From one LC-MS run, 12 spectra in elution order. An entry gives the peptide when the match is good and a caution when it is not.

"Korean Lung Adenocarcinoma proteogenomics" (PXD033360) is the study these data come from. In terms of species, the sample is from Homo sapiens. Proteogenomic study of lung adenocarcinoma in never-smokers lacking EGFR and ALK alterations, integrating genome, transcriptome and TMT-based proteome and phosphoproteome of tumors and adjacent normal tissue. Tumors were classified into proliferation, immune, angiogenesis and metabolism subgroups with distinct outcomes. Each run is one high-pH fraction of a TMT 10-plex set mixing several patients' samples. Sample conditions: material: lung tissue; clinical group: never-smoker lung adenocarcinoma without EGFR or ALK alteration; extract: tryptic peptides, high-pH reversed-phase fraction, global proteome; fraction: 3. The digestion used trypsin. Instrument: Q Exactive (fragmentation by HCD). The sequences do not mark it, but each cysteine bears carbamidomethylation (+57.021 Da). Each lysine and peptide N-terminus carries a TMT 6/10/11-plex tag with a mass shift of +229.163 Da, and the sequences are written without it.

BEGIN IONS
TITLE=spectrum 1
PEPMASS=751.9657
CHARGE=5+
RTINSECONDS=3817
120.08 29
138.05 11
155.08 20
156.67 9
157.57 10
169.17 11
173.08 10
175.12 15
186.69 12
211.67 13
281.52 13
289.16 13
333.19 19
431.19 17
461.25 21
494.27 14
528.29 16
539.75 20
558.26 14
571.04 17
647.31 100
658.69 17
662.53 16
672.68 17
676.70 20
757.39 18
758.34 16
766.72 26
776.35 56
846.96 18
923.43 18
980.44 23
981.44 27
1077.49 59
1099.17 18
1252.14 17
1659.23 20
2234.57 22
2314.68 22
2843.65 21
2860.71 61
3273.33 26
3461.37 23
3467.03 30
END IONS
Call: unknown
Measured neutral mass: 3754.792 Da

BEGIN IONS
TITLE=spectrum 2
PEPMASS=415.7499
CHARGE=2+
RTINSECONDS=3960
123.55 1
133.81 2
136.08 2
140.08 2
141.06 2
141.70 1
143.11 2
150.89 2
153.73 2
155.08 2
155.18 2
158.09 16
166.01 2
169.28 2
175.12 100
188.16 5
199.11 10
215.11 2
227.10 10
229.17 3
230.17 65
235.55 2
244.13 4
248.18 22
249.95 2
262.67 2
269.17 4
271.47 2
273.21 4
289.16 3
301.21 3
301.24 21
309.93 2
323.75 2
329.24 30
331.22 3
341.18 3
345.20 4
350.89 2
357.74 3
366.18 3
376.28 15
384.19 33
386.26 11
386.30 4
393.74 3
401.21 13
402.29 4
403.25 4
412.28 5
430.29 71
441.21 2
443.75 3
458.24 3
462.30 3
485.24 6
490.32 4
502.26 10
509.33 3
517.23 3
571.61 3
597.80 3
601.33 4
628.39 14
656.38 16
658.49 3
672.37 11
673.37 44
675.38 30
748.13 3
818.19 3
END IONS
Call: unidentified
Measured neutral mass: 829.485 Da

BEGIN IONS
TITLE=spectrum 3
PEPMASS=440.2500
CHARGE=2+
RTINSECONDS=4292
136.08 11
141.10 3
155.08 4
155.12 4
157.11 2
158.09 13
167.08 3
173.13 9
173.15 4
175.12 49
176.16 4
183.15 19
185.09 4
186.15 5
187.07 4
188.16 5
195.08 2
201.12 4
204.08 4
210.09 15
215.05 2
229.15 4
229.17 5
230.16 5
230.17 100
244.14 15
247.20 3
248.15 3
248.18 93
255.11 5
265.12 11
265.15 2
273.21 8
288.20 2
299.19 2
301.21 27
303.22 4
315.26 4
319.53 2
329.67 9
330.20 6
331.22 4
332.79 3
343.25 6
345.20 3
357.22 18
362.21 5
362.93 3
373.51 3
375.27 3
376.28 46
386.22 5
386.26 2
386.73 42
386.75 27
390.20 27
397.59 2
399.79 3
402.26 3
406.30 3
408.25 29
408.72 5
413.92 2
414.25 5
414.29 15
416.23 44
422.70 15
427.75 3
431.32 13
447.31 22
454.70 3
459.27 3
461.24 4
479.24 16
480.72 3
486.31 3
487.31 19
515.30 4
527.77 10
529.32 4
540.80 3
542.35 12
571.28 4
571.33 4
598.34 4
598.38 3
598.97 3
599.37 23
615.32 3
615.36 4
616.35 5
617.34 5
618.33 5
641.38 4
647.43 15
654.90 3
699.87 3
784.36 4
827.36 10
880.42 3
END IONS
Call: no reliable match
Measured neutral mass: 878.485 Da

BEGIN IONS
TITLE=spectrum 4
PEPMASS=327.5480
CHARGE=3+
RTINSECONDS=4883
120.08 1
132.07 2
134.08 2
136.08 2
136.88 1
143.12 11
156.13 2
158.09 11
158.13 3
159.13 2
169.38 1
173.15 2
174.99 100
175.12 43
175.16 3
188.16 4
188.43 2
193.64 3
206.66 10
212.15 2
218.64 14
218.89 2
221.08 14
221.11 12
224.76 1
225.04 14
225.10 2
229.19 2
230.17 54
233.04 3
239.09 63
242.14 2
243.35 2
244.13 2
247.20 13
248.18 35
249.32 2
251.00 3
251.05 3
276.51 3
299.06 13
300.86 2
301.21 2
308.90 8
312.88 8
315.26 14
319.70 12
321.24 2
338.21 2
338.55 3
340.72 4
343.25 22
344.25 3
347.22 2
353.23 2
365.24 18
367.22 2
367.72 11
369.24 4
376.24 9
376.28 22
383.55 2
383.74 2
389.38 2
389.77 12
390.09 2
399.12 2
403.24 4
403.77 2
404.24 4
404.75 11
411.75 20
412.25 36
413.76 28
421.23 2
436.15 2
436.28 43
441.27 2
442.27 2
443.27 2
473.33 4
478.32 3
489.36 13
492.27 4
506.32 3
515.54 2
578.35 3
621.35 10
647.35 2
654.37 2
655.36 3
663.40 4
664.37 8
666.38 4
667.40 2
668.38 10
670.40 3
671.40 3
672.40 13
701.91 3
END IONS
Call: not identified
Measured neutral mass: 979.622 Da

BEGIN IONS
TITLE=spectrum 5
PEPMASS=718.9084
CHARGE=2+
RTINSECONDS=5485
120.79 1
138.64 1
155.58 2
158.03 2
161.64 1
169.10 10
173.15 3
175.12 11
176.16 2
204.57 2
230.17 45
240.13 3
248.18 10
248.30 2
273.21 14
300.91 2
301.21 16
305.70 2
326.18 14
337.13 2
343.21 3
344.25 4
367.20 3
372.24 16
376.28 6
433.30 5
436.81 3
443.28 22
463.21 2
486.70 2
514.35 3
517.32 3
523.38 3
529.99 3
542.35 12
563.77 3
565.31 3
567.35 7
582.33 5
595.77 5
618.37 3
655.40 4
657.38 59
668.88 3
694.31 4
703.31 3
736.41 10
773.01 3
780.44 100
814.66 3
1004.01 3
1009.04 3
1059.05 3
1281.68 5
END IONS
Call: AAAVDPTPAAPAR (85%)
Explained intensity: 74%
Protein: Alpha-tubulin N-acetyltransferase 1 (ATAT1, Q5SQI0)
Position in protein: 209-221
Measured neutral mass: 1435.802 Da
Matched peaks: {"175.12": "y1", "343.21": "y3", "582.33": "y6", "780.44": "y8", "301.21": "b1", "372.24": "b2", "443.28": "b3", "542.35": "b4", "657.38": "b5", "326.18": "y3-17", "565.31": "y6-17", "273.21": "a1", "344.25": "a2", "514.35": "a4", "169.10": "int. PA", "240.13": "int. PAA", "367.20": "int. PTPA", "230.17": "cleaved tag"}

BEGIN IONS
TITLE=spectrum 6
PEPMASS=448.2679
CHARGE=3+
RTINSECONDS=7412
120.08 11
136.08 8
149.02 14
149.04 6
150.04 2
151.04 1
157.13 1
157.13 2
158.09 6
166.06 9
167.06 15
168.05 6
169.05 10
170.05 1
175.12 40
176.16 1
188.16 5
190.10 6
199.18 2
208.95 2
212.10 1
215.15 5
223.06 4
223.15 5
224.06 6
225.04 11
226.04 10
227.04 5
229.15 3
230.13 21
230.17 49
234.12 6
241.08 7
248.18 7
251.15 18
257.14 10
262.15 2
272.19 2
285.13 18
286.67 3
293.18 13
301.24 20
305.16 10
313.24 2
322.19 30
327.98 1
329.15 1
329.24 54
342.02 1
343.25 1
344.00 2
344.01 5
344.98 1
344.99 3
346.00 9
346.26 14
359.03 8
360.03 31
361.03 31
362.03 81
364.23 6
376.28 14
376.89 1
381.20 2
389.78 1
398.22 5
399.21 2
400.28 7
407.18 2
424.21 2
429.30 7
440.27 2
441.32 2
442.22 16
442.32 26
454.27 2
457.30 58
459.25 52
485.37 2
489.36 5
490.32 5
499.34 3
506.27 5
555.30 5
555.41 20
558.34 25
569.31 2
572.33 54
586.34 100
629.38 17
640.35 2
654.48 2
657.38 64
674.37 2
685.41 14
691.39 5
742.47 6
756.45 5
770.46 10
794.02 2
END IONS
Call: none found
Measured neutral mass: 1341.782 Da

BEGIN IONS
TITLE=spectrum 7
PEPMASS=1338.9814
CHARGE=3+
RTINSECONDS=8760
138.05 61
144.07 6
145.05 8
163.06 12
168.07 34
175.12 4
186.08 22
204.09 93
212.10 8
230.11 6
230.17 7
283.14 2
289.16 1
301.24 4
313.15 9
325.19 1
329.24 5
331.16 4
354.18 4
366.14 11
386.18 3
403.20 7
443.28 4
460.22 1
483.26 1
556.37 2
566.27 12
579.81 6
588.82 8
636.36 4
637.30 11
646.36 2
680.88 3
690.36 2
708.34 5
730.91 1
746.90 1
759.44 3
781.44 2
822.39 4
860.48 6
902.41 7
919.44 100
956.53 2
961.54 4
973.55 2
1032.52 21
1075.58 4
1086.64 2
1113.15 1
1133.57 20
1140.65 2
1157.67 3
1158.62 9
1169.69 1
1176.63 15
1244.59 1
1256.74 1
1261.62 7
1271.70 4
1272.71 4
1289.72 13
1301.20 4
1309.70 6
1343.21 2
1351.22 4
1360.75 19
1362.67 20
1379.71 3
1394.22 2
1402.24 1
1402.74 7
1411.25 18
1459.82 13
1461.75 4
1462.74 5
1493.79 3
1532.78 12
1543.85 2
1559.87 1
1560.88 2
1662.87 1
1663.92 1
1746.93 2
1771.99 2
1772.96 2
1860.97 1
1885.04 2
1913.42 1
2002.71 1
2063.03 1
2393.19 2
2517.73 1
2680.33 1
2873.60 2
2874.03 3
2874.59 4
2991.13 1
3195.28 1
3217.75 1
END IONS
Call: unknown
Measured neutral mass: 4013.922 Da

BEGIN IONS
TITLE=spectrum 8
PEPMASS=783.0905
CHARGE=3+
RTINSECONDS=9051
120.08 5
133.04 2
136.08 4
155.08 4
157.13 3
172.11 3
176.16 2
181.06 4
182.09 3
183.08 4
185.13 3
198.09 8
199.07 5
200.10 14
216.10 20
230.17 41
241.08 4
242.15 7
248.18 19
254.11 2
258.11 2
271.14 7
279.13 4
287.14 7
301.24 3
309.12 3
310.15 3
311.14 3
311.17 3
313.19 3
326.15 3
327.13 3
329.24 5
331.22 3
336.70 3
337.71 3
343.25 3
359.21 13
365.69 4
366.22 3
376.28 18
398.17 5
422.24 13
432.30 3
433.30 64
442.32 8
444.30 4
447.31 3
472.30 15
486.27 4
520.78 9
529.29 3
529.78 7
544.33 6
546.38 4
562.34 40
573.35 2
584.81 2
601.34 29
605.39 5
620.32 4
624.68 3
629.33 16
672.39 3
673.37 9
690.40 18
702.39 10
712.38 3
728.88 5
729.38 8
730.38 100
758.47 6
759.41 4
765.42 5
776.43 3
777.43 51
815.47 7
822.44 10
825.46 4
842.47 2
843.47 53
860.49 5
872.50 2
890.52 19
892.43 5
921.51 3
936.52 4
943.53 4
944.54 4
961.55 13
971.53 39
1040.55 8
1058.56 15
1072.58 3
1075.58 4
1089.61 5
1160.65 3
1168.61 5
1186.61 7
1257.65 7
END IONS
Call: no peptide assigned
Measured neutral mass: 2346.250 Da

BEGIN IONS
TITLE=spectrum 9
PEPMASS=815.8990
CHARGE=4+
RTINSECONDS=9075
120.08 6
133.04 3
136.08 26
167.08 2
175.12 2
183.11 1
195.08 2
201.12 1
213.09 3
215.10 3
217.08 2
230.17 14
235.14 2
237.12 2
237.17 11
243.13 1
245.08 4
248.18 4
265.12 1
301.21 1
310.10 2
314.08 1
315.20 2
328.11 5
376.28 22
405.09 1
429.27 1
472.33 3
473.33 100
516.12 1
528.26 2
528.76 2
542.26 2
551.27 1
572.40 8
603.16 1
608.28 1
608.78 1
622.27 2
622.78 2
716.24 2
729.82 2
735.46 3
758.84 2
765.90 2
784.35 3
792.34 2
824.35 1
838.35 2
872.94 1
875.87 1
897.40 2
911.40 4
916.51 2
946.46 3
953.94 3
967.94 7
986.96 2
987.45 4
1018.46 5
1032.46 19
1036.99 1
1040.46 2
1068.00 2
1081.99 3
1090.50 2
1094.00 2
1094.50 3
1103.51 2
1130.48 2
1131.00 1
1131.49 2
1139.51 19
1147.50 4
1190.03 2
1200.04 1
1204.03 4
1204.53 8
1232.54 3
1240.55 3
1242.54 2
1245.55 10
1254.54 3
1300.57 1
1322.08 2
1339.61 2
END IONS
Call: unassigned
Measured neutral mass: 3259.567 Da

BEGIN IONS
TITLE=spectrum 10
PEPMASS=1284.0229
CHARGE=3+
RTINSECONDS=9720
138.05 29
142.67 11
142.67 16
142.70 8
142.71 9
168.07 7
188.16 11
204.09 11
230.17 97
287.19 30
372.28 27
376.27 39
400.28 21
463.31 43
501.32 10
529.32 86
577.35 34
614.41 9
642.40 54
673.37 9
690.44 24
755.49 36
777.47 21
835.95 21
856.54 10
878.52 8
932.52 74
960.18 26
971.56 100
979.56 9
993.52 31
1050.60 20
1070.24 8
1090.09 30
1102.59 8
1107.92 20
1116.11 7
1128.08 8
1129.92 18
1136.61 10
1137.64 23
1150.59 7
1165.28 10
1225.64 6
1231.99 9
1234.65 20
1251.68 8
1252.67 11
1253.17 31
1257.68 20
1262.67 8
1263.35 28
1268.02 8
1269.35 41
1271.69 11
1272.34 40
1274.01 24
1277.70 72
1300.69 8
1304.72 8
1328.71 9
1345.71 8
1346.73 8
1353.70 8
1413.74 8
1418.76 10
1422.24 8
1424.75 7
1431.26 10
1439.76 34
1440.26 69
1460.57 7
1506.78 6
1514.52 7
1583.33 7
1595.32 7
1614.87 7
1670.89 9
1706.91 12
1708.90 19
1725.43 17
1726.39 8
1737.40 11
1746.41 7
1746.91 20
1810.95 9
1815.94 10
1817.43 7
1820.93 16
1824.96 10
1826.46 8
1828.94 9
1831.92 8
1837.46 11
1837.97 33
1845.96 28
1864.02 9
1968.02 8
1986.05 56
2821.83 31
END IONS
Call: no reliable match
Measured neutral mass: 3849.047 Da

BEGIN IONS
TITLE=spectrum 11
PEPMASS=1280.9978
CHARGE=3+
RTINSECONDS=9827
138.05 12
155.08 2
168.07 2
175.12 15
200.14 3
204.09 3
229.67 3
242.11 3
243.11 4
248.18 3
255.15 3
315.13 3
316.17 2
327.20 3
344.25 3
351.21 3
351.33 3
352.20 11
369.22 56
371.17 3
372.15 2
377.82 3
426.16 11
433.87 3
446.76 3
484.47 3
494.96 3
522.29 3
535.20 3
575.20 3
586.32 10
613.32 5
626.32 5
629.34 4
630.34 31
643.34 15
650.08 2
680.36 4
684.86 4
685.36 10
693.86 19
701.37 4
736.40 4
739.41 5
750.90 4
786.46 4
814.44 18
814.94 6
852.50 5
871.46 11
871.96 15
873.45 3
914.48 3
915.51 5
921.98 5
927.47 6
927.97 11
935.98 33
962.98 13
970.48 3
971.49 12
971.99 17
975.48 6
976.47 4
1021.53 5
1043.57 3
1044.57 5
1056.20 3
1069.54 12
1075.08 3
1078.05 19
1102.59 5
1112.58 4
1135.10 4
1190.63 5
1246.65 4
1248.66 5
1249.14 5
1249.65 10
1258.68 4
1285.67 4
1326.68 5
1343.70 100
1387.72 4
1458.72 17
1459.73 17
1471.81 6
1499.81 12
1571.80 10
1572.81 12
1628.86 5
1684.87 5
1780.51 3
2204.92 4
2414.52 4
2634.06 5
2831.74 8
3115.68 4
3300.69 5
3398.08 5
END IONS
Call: no confident match
Measured neutral mass: 3839.972 Da

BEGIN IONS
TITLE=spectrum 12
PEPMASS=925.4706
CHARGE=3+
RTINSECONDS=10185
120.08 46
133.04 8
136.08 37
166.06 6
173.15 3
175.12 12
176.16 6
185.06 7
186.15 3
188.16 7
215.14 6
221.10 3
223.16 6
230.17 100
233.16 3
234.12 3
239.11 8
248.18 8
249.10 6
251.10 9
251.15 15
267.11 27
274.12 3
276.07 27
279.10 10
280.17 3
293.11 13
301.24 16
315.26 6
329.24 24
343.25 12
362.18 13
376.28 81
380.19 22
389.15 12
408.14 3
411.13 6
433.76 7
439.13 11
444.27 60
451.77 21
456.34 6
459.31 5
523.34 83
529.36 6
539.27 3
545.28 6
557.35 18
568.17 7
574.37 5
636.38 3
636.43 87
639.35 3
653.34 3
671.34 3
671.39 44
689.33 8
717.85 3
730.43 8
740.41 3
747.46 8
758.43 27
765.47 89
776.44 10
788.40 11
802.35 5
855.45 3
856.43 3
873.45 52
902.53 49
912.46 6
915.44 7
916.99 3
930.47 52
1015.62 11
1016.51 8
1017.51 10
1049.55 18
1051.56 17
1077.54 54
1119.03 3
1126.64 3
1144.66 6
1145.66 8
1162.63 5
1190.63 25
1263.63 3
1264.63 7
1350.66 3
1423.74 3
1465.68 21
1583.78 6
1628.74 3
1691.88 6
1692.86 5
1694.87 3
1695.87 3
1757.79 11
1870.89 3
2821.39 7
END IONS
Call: no confident match
Measured neutral mass: 2773.390 Da